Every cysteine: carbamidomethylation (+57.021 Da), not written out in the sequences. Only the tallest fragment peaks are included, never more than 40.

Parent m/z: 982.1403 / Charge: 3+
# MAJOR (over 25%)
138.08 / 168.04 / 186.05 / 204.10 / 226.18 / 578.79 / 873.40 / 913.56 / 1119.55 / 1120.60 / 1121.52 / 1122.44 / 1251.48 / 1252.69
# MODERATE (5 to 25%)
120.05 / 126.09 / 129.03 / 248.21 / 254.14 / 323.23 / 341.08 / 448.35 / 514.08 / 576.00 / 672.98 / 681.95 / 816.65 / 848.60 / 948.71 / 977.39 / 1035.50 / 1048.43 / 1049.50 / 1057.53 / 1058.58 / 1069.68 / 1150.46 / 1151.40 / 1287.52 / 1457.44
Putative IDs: {"KLSENTDFLAPGVSSFTDSNQ[Deamidated]QESITK": "35%", "KLSENTDFLAPGVSSFTDSN[Deamidated]QQESITK": "30%", "KLSENTDFLAPGVSSFTDSNQQ[Deamidated]ESITK": "20%"}
The doubt is over which residue is modified.
Protein match: SPARC-like protein 1 (SPARCL1, Q14515)
Protein's organism: Homo sapiens
Observed mass: 2943.399 Da
Ions assigned, assuming the first: 120.05 [Imm-F], 129.03 [y1-H2O], 248.21 [y2], 448.35 [y4], 576.00 [y10++], 913.56 [y17++], 948.71 [y18++], 1035.50 [y9], 1048.43 [b9], 1119.55 [b10], 1150.46 [y10], 1151.40 [y10 M+1], 1251.48 [y11]

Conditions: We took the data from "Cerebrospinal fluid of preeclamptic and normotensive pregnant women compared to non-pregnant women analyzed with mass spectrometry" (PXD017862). Derived from Homo sapiens. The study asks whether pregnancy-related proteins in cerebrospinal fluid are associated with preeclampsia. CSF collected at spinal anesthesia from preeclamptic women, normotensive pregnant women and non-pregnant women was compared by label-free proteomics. Recorded for this sample: material: cerebrospinal fluid. The proteins were cleaved with trypsin. Instrument: Orbitrap Fusion Lumos, HCD. Expect fragment mass errors of up to 0.5 m/z.